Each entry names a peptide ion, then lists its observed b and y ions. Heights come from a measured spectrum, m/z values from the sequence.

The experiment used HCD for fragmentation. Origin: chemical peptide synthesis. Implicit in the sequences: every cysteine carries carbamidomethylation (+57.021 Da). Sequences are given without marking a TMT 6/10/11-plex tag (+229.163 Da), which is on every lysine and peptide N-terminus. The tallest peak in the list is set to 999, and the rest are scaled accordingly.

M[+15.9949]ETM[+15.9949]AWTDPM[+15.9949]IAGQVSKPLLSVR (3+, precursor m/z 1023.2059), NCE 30
175.119 80 y1
274.187 20 y2
361.219 60 y3
377.206 40 b1
474.303 20 y4
506.248 50 b2
521.353 20 y7^2
564.869 40 y8^2
607.296 20 b3
614.403 20 y9^2
678.432 30 y10^2
684.440 170 y6
706.943 90 y11^2
742.462 60 y12^2
754.331 20 b4
799.004 40 y13^2
825.368 80 b5
921.048 999 y15^2
978.561 50 y16^2
1011.448 60 b6
1029.085 30 y17^2
1041.698 30 y7
1112.495 50 b7
1122.125 20 y18^2
1128.730 120 y8
1157.643 40 y19^2
1192.589 30 b17^2
1227.522 430 b8
1227.799 60 y9
1281.685 30 y21^2
1412.879 110 y11
1483.916 80 y12
1597.000 20 y13

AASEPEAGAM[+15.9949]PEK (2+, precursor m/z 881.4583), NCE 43
301.207 869 b1
372.244 719 b2
376.276 779 y1
459.276 709 b3
505.318 70 y2
588.319 989 b4
602.371 999 y3
814.414 250 b6
885.452 160 b7
942.473 200 b8
1013.510 220 b9

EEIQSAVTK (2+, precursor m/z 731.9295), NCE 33
359.213 470 b1
376.276 569 y1
477.323 599 y2
488.255 999 b2
576.392 420 y3
601.339 669 b3
647.429 310 y4
729.398 599 b4
734.461 729 y5
816.430 400 b5
862.520 619 y6
887.467 460 b6
975.604 410 y7
986.536 559 b7
1087.583 210 b8
1104.646 270 y8

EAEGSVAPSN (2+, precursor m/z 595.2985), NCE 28
133.061 40 y1
220.093 110 y2
317.146 959 y3
359.213 10 b1
388.183 120 y4
430.250 10 b2
559.292 20 b3
616.314 10 b4
703.346 100 b5
802.414 290 b6
873.452 999 b7
1057.536 20 b9